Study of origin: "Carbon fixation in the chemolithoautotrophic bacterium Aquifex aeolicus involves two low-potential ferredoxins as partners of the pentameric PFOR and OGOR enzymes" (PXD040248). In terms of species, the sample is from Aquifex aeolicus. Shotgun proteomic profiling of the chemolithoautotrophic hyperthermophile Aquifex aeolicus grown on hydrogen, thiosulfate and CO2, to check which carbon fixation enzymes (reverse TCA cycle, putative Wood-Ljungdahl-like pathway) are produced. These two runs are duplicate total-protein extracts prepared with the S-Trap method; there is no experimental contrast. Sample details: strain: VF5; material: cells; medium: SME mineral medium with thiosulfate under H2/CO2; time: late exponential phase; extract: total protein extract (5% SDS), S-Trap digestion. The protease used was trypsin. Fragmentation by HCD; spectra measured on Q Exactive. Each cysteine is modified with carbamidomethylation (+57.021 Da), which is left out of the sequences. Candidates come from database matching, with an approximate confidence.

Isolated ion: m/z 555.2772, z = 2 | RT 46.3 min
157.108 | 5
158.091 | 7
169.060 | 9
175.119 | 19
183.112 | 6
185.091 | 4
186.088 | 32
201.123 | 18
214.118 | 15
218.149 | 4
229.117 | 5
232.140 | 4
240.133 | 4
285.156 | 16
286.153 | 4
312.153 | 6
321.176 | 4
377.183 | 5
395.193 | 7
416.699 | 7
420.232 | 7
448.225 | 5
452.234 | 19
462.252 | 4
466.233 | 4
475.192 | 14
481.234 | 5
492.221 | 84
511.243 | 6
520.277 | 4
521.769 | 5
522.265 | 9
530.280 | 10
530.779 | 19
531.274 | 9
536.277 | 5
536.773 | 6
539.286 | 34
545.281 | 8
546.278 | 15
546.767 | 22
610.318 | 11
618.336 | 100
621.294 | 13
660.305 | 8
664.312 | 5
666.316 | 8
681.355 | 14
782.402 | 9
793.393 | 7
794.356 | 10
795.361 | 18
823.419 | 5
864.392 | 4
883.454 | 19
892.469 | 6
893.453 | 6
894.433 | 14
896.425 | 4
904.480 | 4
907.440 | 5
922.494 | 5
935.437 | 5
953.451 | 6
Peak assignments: {"157.108": "y1-18", "158.091": "y1-17", "175.119": "y1", "286.153": "y3-17", "395.193": "b7-18(2+)", "475.192": "b4-17", "492.221": "b4", "546.278": "precursor-18(2+)", "546.767": "precursor-17(2+)", "618.336": "y6", "660.305": "b6", "864.392": "b8", "896.425": "y8", "907.440": "a9", "935.437": "b9", "953.451": "y9"}
Assignment: RGYDPAFGAR
Certainty: 0.99
Elemental formula: C49H72N16O14 | Monoisotopic mass: 1108.5414 Da | Backbone bonds with an ion: 6 of 9 | From protein: Chaperone protein ClpB (clpB, O67588) | Taxon: Aquifex aeolicus | Neutral mass: 1108.540 Da